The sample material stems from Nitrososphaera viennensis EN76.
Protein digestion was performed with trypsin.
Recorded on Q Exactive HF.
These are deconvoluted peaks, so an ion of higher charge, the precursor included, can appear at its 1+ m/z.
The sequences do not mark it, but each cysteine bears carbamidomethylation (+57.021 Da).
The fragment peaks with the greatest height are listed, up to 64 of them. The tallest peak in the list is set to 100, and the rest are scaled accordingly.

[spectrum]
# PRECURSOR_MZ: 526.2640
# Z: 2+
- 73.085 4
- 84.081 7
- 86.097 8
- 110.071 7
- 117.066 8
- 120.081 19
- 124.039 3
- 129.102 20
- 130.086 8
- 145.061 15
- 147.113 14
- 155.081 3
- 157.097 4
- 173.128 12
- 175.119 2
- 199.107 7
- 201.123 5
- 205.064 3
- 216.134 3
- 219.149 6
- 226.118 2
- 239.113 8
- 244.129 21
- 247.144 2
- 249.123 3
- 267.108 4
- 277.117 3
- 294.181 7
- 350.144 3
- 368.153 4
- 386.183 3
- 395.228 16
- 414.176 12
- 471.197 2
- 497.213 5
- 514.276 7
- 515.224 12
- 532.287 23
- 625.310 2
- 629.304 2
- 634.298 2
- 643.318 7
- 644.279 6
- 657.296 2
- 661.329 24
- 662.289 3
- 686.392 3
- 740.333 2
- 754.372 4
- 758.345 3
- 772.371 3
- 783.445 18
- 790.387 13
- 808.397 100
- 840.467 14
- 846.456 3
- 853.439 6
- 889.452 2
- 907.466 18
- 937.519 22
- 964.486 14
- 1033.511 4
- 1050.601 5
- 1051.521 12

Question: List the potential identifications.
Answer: SGVFEHTFK
How sure: confident

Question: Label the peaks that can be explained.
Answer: y1 = 147.113; y2 = 294.181; y3 = 395.228; y4 = 532.287; y5 = 661.329; y6 = 808.397; y7 = 907.466; y8 = 964.486; b2 = 145.061; b3 = 244.129; b6 = 657.296; b7 = 758.345; y1-H2O = 129.102; y1-NH3 = 130.086; y4-H2O = 514.276; y5-H2O = 643.318; y6-H2O = 790.387; y7-H2O = 889.452; b3-H2O = 226.118; b7-H2O = 740.333; a2 = 117.066; a3 = 216.134; a6 = 629.304; prec = 1051.521; GV internal = 157.097; VF-CO internal = 219.149; HT internal = 239.113; VF internal = 247.144; TF internal = 249.123; EH internal = 267.108; FE internal = 277.117; EHT-H2O internal = 350.144; EHT internal = 368.153; HTF internal = 386.183; FEH internal = 414.176; FEHT internal = 515.224; K-NH3 immonium = 84.081; H immonium = 110.071; F immonium = 120.081

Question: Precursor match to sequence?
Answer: Compared with the calculated m/z (526.2640), the error amounts to 0.0 ppm.

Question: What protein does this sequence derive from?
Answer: Uncharacterized protein (NVIE_016740, A0A060HS03), residues 259 to 267.

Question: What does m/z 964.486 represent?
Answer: m/z 964.486 is due to y8, that is, the last 8 residues (GVFEHTFK), charge 1+.